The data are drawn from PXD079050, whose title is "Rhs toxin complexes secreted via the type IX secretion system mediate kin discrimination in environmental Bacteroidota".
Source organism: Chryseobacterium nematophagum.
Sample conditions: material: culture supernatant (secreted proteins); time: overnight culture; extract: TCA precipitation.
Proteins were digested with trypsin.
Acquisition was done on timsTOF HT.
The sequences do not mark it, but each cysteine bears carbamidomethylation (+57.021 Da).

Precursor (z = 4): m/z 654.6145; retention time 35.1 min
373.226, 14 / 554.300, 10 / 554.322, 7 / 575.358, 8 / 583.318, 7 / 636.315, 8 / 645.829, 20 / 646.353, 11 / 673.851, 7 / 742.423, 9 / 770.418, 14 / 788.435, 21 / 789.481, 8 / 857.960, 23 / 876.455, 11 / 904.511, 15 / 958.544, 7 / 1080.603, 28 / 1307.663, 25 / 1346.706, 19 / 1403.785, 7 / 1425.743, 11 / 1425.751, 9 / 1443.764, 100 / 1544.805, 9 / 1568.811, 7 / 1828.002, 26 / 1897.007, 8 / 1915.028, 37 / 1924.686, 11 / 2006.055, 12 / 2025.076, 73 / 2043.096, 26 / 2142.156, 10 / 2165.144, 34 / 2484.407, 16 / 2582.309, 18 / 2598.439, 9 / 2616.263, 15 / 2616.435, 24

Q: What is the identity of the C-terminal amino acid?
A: That is lysine (K).

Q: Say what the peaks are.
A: y9 1080.60, y11 +HE 1346.71, y11(2+) 673.85, y12 +P 1443.76, y13 +T 1544.81, y15(2+) +GL 857.96, y16 +I 1828.00, y17 +S 1915.03, y18 +Q 2043.10, y19 +V 2142.16, y22 +KIT 2484.41, b3 +MKI 373.23, b7 788.44, b9 +IG 958.54, y12-H2O 1425.75, y17-H2O 1897.01, y18-H2O 2025.08, b7-H2O 770.42

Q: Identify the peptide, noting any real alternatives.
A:
- MKITVQSIGLTPHEPLESHIEKK (99%)

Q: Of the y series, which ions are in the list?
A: y9, y11, y12, y13, y15, y16, y17, y18, y19 and y22.

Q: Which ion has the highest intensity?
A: The ion at m/z 1443.764 is y12, corresponding to the last 12 residues (PHEPLESHIEKK), charge 1+.

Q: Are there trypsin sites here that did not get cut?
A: 2; cleavage was missed after K2 and K22.